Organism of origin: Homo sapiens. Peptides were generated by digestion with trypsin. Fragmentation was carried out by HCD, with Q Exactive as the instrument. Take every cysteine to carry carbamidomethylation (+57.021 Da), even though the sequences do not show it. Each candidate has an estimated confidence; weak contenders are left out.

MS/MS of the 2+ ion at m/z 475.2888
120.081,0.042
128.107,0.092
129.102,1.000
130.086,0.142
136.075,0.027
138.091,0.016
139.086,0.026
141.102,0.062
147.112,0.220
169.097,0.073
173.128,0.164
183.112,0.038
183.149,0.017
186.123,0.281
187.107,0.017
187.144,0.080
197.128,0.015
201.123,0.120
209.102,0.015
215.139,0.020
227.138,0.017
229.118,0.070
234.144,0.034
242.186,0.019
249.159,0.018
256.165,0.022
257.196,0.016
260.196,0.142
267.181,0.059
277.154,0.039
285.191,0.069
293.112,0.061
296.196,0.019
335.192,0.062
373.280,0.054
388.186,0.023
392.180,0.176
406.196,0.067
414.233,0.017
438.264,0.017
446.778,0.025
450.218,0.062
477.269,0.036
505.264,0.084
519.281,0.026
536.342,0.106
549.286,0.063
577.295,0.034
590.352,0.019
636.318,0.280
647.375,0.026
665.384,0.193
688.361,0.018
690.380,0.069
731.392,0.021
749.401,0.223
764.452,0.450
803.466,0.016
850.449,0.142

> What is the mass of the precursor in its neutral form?
It is 948.563 Da, since (m/z − 1.00728) × 2 gives that value.

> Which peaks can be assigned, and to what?
129.102: y1-H2O
764.452: y6
186.123: b2
147.112: y1
665.384: y5
392.180: VEY internal
260.196: y2
130.086: y1-NH3
536.342: y4
505.264: VEYL internal
169.097: b2-NH3
690.380: b6
285.191: b3
406.196: EYL internal
267.181: b3-H2O
373.280: y3
577.295: b5
136.075: Imm-Y
647.375: y5-H2O
519.281: EYLL internal
446.778: y7^2
388.186: EYL-H2O internal
242.186: y2-H2O
438.264: y7-NH3^2
414.233: b4
257.196: a3
803.466: b7

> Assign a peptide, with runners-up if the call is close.
GKVEYLLK (confidence 99%)
Probable second peptide in the scan: VTISVDTSK (2+), giving b2 201.123, y2 234.144, y3 335.192, y4 450.218, y5 549.286, y6 636.318, y7 749.401, y8 850.449